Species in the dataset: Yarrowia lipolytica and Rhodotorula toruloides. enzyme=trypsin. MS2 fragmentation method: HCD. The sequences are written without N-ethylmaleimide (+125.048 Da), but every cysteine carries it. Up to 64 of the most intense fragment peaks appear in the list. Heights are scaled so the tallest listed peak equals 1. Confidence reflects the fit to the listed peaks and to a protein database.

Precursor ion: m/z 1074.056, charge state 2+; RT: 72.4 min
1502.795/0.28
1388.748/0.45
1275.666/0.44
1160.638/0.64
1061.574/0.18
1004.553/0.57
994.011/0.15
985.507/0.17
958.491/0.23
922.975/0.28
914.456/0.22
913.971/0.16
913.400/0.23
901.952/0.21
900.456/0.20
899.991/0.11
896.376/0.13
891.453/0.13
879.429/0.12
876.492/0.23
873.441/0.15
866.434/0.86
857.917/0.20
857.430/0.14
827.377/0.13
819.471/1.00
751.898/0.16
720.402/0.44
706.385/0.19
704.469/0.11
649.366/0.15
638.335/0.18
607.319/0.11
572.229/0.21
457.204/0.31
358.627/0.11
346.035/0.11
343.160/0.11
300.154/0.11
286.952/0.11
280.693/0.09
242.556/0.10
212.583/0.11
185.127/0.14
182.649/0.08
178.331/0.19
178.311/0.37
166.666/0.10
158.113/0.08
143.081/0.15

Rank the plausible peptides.
LAIVHDAVGQGVDLNNDLAAAA
Reliability: high, 99%

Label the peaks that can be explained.
y2-H2O 143.08, b2 185.13, internal-DLA 300.15, internal-DLN 343.16, internal-DLNN 457.20, b13^2 638.34, b6 649.37, b7 720.40, b15^2 751.90, b8 819.47, b17-H2O^2 857.43, b17-NH3^2 857.92, b17^2 866.43, b9 876.49, b18-H2O^2 913.97, b18-NH3^2 914.46, b18^2 922.98, b19^2 958.49, b20-NH3^2 985.51, b20^2 994.01, b10 1004.55, b11 1061.57, b12 1160.64, b13 1275.67, b14 1388.75, b15 1502.80

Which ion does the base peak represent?
m/z 819.471 is b8: the first 8 residues (LAIVHDAV), charge 1+.

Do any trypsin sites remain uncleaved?
None were missed.

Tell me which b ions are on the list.
b2, b6, b7, b8, b9, b10, b11, b12, b13, b14, b15, b17, b18, b19 and b20.

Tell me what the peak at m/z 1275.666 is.
Identity of m/z 1275.666: b13 - the first 13 residues (LAIVHDAVGQGVD), charge 1+.